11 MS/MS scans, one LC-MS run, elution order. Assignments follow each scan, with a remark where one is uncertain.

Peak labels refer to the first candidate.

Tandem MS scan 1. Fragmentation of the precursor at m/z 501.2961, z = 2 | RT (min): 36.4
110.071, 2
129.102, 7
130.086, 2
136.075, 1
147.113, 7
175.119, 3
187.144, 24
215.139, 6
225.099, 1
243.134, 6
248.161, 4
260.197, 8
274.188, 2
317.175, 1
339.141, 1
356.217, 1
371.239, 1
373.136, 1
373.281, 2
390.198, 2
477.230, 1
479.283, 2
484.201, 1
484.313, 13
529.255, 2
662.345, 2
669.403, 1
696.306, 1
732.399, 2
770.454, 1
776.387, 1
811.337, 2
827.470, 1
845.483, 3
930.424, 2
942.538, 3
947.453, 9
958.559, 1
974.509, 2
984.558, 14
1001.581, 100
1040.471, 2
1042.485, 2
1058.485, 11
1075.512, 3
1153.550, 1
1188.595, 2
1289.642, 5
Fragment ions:
mz,ion
175.12,y1
669.40,b6
732.40,y7
770.45,b7
827.47,b8
845.48,y8
1001.58,prec
Proposed sequence: RLINATTGR (90%)
Modifications: none
Calculated mass: 1000.5778 Da
Residues the ladder does not order: I3-T6

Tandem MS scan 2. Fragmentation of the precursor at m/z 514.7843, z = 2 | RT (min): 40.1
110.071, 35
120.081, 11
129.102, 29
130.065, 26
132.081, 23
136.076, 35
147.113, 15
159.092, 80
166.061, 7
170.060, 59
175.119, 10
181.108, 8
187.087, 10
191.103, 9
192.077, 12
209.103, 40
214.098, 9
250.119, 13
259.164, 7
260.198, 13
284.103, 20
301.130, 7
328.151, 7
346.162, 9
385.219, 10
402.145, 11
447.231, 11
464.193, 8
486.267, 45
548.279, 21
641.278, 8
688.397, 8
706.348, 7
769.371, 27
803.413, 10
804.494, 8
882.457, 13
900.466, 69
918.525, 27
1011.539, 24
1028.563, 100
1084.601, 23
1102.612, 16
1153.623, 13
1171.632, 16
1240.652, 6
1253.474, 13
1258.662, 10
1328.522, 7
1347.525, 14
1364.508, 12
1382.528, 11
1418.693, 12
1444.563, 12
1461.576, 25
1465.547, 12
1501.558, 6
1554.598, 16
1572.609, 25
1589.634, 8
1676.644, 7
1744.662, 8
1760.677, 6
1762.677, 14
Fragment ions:
mz,ion
129.10,y1-H2O
147.11,y1
260.20,y2
769.37,b7
803.41,y7
882.46,b8
900.47,y8
1028.56,prec
Proposed sequence: KPDGEIEIK (90%)
Modifications: none
Calculated mass: 1027.5550 Da
Residues the ladder does not order: D3-E7

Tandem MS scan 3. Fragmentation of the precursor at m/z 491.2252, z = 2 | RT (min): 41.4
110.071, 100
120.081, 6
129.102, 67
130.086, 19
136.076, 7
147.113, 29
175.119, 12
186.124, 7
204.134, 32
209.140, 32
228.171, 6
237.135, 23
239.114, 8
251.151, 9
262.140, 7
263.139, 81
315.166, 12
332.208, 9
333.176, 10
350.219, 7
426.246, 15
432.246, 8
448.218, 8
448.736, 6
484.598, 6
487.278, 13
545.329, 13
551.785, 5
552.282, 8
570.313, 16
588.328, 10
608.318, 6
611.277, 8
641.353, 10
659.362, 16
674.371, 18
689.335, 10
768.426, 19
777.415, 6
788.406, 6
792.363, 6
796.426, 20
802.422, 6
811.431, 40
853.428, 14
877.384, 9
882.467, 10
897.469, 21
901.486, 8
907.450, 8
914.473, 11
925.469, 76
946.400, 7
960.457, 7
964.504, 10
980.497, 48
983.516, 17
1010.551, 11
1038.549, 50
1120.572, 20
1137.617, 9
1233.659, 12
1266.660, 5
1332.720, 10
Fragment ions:
mz,ion
129.10,y1-H2O
130.09,y1-NH3
136.08,immonium Y
147.11,y1
262.14,y2
448.22,y3
611.28,y4
Proposed sequence: NQQYWDK (90%)
Modifications: none
Calculated mass: 980.4352 Da
Residues the ladder does not order: N1-Q3
Probably mixed in: HVLHTAHELVEGK [z=3] - y2 204.13, b2 237.14, y3 333.18, b3 350.22, y4 432.25, b4 487.28, y5 545.33, b5 588.33, b6 659.36, y6 674.37, b7 796.43, y7 811.43, y8 882.47, b8 925.47, y9 983.52, b9 1038.55, y10 1120.57, b10 1137.62, y11 1233.66, b11 1266.66, y12 1332.72

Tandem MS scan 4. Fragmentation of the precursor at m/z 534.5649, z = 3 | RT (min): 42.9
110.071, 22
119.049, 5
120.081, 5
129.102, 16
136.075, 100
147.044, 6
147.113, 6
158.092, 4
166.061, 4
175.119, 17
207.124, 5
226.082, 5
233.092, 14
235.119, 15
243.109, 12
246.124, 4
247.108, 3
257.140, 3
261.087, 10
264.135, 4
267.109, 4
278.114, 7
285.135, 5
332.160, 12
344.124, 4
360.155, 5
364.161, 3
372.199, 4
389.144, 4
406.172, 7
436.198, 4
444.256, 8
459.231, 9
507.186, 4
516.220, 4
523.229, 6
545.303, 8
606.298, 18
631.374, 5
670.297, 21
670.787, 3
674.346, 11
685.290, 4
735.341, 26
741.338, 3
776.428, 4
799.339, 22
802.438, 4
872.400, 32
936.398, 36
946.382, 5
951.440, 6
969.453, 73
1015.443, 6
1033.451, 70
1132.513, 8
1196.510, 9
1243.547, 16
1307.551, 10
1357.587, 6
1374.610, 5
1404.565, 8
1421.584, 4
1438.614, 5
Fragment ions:
mz,ion
110.07,immonium H
120.08,immonium F
136.08,immonium Y
158.09,y1-NH3
175.12,y1
207.12,int(PH-CO)
235.12,int(PH)
243.11,int(NQ)
261.09,b2-NH3
267.11,int(HE)
278.11,b2
364.16,int(PHE)
372.20,y4-CH4SO
389.14,b3-NH3
406.17,b3
436.20,y4
459.23,y5-CH4SO
523.23,y5
606.30,y6-CH4SO
670.30,y6
735.34,y7-CH4SO
799.34,y7
872.40,y8-CH4SO
936.40,y8
969.45,y9-CH4SO
1015.44,y9-H2O
1033.45,y9
1132.51,y10-CH4SO
1196.51,y10
1307.55,y11-NH3
1374.61,y12-CH4SO
1421.58,y12-NH3
1438.61,y12
Proposed sequence: YNQYPHEFSGGM(+15.99)R (99%)
Modifications: oxidation on M12
Calculated mass: 1600.6729 Da
Residues the ladder does not order: G10-M12

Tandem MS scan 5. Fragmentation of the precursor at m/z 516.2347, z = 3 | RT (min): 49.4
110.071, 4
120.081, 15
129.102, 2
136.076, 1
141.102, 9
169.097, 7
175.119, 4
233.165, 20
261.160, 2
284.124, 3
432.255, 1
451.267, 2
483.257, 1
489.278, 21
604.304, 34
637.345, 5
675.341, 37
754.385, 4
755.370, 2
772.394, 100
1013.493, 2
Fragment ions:
mz,ion
110.07,immonium H
120.08,immonium F
175.12,y1
Proposed sequence: SGC(+57.02)HGFC(+57.02)EAGPLVR (60%)

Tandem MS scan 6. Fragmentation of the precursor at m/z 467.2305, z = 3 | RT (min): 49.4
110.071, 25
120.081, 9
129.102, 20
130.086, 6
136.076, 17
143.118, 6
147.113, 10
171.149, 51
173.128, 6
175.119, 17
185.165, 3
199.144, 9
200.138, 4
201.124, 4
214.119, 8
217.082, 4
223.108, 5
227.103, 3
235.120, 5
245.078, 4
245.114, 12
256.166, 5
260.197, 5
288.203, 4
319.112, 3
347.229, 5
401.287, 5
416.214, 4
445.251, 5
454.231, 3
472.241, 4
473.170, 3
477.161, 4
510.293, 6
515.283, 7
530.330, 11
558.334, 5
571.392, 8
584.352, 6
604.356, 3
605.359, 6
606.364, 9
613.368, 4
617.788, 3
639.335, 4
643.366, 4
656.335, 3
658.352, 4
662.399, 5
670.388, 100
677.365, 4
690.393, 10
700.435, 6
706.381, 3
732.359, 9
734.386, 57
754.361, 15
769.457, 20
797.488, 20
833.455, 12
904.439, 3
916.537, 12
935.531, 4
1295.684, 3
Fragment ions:
mz,ion
129.10,y1-H2O
130.09,y1-NH3
136.08,immonium Y
147.11,y1
200.14,b2
260.20,y2
347.23,y3
416.21,b4
510.29,y4
515.28,b5
639.34,y5
754.36,y6
Proposed sequence: AKTDVMDEYSIK (90%)
Modifications: none
Calculated mass: 1398.6701 Da
Residues the ladder does not order: A1-K2, T3-D4

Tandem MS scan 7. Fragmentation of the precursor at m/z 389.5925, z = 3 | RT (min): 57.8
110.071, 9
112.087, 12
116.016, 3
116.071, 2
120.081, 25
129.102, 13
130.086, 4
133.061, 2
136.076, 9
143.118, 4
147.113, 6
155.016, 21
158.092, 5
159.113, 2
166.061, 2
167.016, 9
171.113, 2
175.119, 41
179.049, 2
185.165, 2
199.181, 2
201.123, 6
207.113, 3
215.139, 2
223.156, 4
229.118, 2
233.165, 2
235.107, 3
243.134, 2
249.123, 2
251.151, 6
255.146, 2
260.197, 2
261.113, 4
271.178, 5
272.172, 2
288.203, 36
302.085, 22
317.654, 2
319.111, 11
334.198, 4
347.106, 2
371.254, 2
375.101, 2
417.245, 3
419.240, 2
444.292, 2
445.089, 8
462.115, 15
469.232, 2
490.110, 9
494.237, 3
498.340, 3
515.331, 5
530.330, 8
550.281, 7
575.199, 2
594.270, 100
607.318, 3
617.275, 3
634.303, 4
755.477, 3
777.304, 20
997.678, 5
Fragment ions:
mz,ion
112.09,immonium R-NH3
143.12,a2
158.09,y1-NH3
171.11,b2
175.12,y1
444.29,y4
755.48,y7
Proposed sequence: IGKIPTLGIVR (85%)
Modifications: none
Calculated mass: 1165.7547 Da
Residues the ladder does not order: I1-G2, K3-I4, P5-L7, G8-V10

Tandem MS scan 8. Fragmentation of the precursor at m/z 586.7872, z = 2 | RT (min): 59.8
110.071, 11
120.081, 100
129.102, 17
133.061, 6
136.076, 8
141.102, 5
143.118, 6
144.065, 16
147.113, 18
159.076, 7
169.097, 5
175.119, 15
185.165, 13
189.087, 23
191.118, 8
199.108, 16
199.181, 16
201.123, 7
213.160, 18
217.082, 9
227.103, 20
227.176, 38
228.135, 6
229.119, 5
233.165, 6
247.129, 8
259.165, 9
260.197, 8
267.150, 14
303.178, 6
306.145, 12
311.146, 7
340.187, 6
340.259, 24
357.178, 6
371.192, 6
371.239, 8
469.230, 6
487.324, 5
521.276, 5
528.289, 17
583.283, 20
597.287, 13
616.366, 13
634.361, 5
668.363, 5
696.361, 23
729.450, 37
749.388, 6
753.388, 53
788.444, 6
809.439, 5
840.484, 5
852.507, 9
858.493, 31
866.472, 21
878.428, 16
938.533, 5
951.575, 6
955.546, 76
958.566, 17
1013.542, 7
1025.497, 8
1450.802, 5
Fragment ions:
mz,ion
120.08,immonium F
129.10,y1-H2O
147.11,y1
260.20,y2
267.15,a2
521.28,y4
634.36,y5
749.39,y6
878.43,y7
1025.50,y8
Proposed sequence: FFEDIC(+57.02)TIK (99%)
Modifications: carbamidomethylation on C6
Calculated mass: 1171.5583 Da
Residues the ladder does not order: C6-T7

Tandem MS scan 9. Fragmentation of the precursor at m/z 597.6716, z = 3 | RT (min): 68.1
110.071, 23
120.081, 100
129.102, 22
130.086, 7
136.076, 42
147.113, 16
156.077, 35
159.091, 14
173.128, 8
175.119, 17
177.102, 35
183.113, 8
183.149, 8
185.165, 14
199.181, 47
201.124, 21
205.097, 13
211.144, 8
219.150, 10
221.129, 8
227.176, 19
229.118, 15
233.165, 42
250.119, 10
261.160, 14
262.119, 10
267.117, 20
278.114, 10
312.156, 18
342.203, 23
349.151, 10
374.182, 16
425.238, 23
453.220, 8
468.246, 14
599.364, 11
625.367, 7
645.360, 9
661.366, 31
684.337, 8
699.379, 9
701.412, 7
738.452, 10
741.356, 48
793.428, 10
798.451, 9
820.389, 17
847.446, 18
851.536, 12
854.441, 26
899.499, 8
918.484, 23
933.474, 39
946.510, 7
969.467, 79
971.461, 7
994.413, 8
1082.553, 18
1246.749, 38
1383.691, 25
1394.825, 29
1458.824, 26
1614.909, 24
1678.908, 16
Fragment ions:
mz,ion
110.07,immonium H
129.10,y1-H2O
130.09,y1-NH3
147.11,y1
201.12,a2
229.12,b2
625.37,y5
738.45,y6
851.54,y7
1246.75,y11
Proposed sequence: IDNTTPNALIIHDLLK (90%)
Modifications: none
Calculated mass: 1789.9938 Da
Residues the ladder does not order: I1-D2, N3-T5, P6-L9, H12-L15

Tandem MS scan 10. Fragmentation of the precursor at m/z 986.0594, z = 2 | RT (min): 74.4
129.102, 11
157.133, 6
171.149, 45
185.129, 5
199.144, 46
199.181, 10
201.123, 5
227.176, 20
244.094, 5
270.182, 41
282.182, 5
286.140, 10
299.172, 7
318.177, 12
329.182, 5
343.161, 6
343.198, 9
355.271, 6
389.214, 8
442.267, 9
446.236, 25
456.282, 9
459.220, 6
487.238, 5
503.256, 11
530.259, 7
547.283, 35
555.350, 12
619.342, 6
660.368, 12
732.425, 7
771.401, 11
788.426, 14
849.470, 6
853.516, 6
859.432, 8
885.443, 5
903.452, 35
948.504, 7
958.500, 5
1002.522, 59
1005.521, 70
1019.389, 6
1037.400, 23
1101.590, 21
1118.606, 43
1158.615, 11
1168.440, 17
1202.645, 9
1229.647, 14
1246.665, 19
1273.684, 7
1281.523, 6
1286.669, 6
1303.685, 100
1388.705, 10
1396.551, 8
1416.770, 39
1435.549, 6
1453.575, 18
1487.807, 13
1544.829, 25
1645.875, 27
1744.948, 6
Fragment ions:
mz,ion
157.13,int(AL-CO)
185.13,int(AL)
199.18,a2
201.12,int(VT)
227.18,b2
299.17,int(LGQ)
329.18,int(VTGA)
343.20,int(TGAL)
555.35,b6
619.34,y5
732.43,y6
853.52,b9
948.50,y8
1005.52,y9
1118.61,y10
1229.65,y11-NH3
1246.67,y11
1286.67,y12-NH3
1303.69,y12
1416.77,y13
1487.81,y14
1544.83,y15
1645.88,y16
1744.95,y17
Proposed sequence: ILVTGALGQIGSELTTELR (99%)
Modifications: none
Calculated mass: 1970.1048 Da
Residues the ladder does not order: S12-E13, T15-R19

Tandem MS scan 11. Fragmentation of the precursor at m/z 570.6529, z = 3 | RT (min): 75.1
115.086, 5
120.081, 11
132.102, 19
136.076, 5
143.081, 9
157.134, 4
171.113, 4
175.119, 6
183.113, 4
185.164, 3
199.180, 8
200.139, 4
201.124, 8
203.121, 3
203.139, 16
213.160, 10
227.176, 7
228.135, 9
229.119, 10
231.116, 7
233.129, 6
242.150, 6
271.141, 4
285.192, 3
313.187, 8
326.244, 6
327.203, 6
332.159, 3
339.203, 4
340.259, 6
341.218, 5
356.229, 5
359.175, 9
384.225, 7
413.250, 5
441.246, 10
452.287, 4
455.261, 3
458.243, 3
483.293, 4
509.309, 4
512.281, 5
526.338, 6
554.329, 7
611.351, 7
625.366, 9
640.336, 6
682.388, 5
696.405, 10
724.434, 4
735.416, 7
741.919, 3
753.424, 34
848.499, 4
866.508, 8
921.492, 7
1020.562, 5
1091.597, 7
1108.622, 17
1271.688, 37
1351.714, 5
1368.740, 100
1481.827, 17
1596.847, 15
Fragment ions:
mz,ion
120.08,immonium F
136.08,immonium Y
171.11,int(AV)
175.12,y1
201.12,a2
229.12,b2
242.15,int(AVA)
332.16,int(PYA)
921.49,y7-NH3
1020.56,y8-NH3
1091.60,y9-NH3
1108.62,y9
1271.69,y10
1351.71,y11-NH3
1368.74,y11
1481.83,y12
1596.85,y13
Proposed sequence: LDLPYAVALREFFR (90%)
Modifications: none
Calculated mass: 1708.9301 Da
Residues the ladder does not order: A6-F13

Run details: Peptides were produced with trypsin as the protease. Data acquired on Orbitrap Exploris 480.